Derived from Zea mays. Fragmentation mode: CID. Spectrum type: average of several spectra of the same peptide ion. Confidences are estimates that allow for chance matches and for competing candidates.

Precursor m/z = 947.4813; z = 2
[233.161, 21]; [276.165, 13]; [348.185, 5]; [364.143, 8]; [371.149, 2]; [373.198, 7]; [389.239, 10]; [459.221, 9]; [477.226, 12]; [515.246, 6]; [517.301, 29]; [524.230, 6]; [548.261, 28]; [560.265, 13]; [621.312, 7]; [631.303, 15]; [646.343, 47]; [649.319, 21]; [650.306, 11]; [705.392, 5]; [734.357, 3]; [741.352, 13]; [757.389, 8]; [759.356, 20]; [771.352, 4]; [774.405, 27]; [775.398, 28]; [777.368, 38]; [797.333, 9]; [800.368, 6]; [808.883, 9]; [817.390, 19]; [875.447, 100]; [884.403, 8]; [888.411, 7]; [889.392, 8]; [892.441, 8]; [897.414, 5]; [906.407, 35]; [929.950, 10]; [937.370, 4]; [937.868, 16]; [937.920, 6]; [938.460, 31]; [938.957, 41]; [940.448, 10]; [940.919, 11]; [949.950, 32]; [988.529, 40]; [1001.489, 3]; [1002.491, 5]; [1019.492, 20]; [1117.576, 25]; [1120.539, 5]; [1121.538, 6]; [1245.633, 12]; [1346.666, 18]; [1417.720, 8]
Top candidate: LFSEATQEITQEQITR, 99%
PTMs: none
Peak assignments:
| m/z | ion |
|---|---|
| 875.447 | y7 |
| 646.343 | y5 |
| 938.957 | prec-NH3++ |
| 988.529 | y8 |
| 777.368 | b7 |
| 906.407 | b8 |
| 938.460 | prec-H2O++ |
| 517.301 | y4 |
| 548.261 | b5 |
| 774.405 | y6 |
| 1117.576 | y9 |
| 649.319 | b6 |
| 233.161 | a2 |
| 759.356 | b7-H2O |
| 1019.492 | b9 |
| 817.390 | y14++ |
| 1346.666 | y11 |
| 631.303 | b6-H2O |
| 276.165 | y2 |
| 477.226 | b4 |
| 1245.633 | y10 |
| 389.239 | y3 |
| 459.221 | b4-H2O |
| 808.883 | y14-NH3++ |
| 364.143 | int(FSE) |
| 889.392 | b8-NH3 |
| 1417.720 | y12 |
| 757.389 | y6-NH3 |
| 888.411 | b8-H2O |
| 621.312 | a6 |
| 1121.538 | b10 iso1 |
| 1002.491 | b9-NH3 |
| 1120.539 | b10 |
| 348.185 | b3 |
| 1001.489 | b9-H2O |